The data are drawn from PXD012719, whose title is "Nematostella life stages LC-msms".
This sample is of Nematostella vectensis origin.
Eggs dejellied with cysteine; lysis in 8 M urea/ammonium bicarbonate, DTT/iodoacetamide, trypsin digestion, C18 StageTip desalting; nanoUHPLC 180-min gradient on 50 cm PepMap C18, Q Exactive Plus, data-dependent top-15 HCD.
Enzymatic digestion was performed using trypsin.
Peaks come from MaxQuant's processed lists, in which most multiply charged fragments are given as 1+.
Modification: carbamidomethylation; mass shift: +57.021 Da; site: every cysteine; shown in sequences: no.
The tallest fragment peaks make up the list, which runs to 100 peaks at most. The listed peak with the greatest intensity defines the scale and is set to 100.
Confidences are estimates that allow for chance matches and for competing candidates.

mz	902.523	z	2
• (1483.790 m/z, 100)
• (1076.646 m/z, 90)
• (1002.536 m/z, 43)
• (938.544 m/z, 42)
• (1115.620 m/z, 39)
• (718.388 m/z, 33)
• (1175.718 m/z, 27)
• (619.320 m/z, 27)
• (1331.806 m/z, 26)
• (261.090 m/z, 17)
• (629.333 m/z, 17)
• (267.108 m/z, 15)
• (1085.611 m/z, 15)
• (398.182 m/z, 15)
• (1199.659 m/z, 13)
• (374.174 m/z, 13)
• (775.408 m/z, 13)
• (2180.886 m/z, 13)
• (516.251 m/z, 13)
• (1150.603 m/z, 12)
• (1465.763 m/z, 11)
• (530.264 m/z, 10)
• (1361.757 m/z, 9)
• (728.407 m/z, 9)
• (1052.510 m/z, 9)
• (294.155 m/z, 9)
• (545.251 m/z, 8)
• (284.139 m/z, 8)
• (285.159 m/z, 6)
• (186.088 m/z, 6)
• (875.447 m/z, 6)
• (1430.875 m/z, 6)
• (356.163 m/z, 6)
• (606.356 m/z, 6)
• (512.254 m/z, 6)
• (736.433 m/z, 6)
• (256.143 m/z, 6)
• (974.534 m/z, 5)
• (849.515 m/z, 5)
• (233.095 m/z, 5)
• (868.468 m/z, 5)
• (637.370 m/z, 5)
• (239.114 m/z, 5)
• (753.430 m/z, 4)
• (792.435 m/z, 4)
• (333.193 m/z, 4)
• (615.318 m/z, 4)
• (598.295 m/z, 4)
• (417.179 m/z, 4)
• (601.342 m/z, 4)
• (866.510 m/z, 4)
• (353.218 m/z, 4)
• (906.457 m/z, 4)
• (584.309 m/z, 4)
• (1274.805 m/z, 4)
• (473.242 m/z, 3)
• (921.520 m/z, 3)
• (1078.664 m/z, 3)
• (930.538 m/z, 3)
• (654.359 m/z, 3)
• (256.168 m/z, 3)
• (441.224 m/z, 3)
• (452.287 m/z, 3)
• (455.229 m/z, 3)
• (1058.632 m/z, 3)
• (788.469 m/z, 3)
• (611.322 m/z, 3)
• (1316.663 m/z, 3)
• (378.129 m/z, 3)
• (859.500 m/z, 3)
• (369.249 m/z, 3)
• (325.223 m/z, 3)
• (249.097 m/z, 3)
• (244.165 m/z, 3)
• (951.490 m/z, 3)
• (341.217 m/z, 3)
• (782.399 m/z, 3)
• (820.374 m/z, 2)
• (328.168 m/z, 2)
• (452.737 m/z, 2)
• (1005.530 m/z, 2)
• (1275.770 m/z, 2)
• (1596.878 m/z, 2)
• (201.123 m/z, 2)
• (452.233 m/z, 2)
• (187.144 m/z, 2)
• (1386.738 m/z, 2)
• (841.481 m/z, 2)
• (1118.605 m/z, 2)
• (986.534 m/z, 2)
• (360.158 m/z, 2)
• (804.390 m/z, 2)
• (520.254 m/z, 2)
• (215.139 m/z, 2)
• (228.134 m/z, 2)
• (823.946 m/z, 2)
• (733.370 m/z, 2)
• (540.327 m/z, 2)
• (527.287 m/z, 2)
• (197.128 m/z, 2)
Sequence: EMIVGVVPILVDHLAAK, very strong, 99%
PTMs: none
Theoretical neutral mass: 1803.0328 Da
Explained intensity: 35%
Bonds covered: 9 of 16
Source protein: Exportin-2 (NEMVEDRAFT_v1g185581, A7S4K7)
Location: 456-472
Species: Nematostella vectensis
Observed mass: 1803.031 Da
Explained peaks: 201.123 = y2-NH3 | 233.095 = a2 | 256.168 = int. VGV | 261.090 = b2 | 353.218 = int. GVVP | 356.163 = b3-H2O | 369.249 = int. IVGV | 374.174 = b3 | 455.229 = b4-H2O | 473.242 = b4 | 512.254 = b5-H2O | 530.264 = b5 | 601.342 = a6 | 611.322 = b6-H2O | 629.333 = b6 | 654.359 = y6 | 728.407 = b7 | 753.430 = y7 | 866.510 = y8 | 938.544 = b9 | 1058.632 = y10-H2O | 1076.646 = y10 | 1175.718 = y11 | 1331.806 = y13 | 1430.875 = y14